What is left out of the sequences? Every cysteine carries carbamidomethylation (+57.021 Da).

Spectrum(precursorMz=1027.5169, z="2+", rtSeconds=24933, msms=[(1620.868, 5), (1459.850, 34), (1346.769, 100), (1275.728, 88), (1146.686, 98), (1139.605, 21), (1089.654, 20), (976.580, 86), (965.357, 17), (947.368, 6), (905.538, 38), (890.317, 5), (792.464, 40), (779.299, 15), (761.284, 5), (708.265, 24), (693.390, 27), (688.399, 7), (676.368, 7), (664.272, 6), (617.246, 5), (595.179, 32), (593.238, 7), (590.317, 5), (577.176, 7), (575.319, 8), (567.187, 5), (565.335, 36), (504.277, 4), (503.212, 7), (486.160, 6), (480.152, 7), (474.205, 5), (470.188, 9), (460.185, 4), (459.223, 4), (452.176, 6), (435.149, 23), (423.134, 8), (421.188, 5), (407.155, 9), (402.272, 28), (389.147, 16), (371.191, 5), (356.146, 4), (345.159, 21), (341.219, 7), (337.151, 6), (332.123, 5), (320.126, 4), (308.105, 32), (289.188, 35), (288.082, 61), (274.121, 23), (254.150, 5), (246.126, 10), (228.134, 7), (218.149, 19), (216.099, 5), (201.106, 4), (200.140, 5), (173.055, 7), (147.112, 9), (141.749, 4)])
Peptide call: DGDFCLAEGIAIVQYLAAK - 99%
Monoisotopic mass: 2053.0190 Da | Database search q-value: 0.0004 | Measured neutral mass: 2053.019 Da | Order not fixed by the main ion series: D1-G2
Peak identities: y1+ (147.112), b2+ (173.055), y2-H2O+ (200.140), y2+ (218.149), internal-VQ (228.134), internal-CL-CO (246.126), internal-CL (274.121), b3+ (288.082), y3+ (289.188), internal-FC (308.105), internal-GDF (320.126), internal-IVQ (341.219), internal-CLA (345.159), internal-LAEG (371.191), y4+ (402.272), a4+ (407.155), internal-FCL (421.188), internal-DFC (423.134), b4+ (435.149), internal-GDFC (480.152), internal-IVQY (504.277), y5+ (565.335), a5+ (567.187), b5-H2O+ (577.176), b5+ (595.179), y6-NH3+ (676.368), y6+ (693.390), b6+ (708.265), b7-H2O+ (761.284), b7+ (779.299), y7+ (792.464), y8+ (905.538), b9+ (965.357), y9+ (976.580), y10+ (1089.654), y11+ (1146.686), y12+ (1275.728), y13+ (1346.769), y14+ (1459.850)

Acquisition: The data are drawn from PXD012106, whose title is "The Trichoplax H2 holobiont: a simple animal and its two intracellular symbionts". The sample is from Trichoplax sp. H2. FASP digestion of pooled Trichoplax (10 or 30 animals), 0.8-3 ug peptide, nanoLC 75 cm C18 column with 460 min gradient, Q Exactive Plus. Recorded for this sample: material: whole animals. Proteins were proteolysed with trypsin. Fragmentation: HCD.